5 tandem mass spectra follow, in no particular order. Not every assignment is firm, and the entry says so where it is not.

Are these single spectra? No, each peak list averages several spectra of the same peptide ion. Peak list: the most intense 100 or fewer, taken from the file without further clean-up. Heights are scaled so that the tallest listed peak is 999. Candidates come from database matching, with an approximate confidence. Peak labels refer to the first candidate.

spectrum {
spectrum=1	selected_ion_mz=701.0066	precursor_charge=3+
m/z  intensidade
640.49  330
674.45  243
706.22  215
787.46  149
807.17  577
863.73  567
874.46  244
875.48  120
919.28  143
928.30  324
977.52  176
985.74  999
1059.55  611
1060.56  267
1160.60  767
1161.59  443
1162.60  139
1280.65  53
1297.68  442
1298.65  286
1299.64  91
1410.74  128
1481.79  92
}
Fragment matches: 674.45 (y5) | 787.46 (y6) | 874.46 (y7) | 1059.55 (y9) | 1160.60 (y10) | 1297.68 (y11) | 1410.74 (y12) | 706.22 (y12(2+)) | 1481.79 (y13) | 807.17 (y14(2+)) | 863.73 (y15(2+)) | 928.30 (y16(2+)) | 985.74 (y17(2+)) | 1280.65 (y11-NH3) | 640.49 (y11-H2O(2+)) | 919.28 (y16-H2O(2+) or y16-NH3(2+)) | 875.48 (y7 13C) | 1060.56 (y9 13C) | 1161.59 (y10 13C) | 1298.65 (y11 13C)
Assignment: MN[Deamidated]ELMALHTGQSLEQIER
Reliability: 99%

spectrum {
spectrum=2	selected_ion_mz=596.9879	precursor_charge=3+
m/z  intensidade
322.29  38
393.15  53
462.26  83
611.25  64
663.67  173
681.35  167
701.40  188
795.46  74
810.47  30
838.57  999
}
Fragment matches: 701.40 (b7) | 663.67 (b13-H2O(2+)) | 838.57 (y8 or b8)
Assignment: KVDIGTSHIAGYTLEGK
Reliability: 60%
Alternative assignments: anything else (confidence 40%)

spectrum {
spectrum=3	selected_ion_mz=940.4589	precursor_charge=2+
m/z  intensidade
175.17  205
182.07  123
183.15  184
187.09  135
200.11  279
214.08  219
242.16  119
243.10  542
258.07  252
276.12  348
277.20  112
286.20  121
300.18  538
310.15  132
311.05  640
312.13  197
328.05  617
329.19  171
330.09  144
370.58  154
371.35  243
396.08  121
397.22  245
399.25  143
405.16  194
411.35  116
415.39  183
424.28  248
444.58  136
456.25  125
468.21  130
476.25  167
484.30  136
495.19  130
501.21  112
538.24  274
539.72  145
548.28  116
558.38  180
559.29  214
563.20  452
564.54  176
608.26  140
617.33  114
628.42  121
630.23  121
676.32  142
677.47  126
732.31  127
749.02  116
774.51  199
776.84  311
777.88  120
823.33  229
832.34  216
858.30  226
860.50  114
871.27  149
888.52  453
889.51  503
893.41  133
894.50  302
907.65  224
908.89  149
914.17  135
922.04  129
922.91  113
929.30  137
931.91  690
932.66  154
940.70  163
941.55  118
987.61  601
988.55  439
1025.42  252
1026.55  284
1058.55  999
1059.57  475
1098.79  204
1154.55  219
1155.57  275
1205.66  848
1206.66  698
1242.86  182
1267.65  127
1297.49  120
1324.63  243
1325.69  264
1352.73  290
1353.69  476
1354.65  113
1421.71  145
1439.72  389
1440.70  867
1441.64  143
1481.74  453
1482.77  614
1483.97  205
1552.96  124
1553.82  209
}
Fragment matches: 276.12 (y2) | 405.16 (y3) | 476.25 (y4) | 563.20 (y5) | 676.32 (y6) | 823.33 (y7) | 894.50 (y8) | 1025.42 (y9) | 1154.55 (y10) | 1267.65 (y11) | 1324.63 (y12) | 1439.72 (y13) | 776.84 (y14(2+)) | 200.11 (b2) | 328.05 (b3) | 258.07 (y2-H2O) | 182.07 (b2-H2O) | 183.15 (b2-NH3) | 310.15 (b3-H2O) | 311.05 (b3-NH3) | 424.28 (b4-NH3) | 538.24 (b5-H2O) | 300.18 (a3) | 931.91 (prec-H2O(2+))
Assignment: QAQIN[Deamidated]GLEMAFLSAEEK
Reliability: 99%

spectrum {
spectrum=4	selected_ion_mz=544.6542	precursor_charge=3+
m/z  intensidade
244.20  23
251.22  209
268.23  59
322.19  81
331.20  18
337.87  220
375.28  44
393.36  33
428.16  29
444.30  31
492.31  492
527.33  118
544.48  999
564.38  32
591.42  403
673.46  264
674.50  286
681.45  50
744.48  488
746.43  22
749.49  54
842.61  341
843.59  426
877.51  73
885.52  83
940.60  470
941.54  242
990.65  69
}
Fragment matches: 375.28 (y3) | 673.46 (y6) | 744.48 (y7) | 843.59 (y8) | 940.60 (y9) | 251.22 (b2) | 322.19 (b3) | 492.31 (b5) | 591.42 (b6) | 674.50 (b7-H2O) | 393.36 (a4) | 941.54 (y9 13C)
Assignment: HLAVAVTPVAGQLDLK
Reliability: 99%

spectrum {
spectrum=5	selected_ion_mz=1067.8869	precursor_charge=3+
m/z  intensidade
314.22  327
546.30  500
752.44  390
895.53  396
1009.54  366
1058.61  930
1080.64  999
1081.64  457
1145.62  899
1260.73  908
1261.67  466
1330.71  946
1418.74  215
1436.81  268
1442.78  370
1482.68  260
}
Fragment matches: 1058.61 (y10) | 1145.62 (y11) | 1260.73 (y12) | 1442.78 (y14-H2O) | 1261.67 (y12 13C)
Assignment: IVILPHQDLC[Carbamidomethyl]PDGAVLEAN[Deamidated]SGETILDAALR
Reliability: 60%
Alternative assignments: anything else (confidence 40%)

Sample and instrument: Biological source: Escherichia coli. Peptides were fragmented with HCD. Fragments were measured at unit resolution, so match them within 0.5 m/z.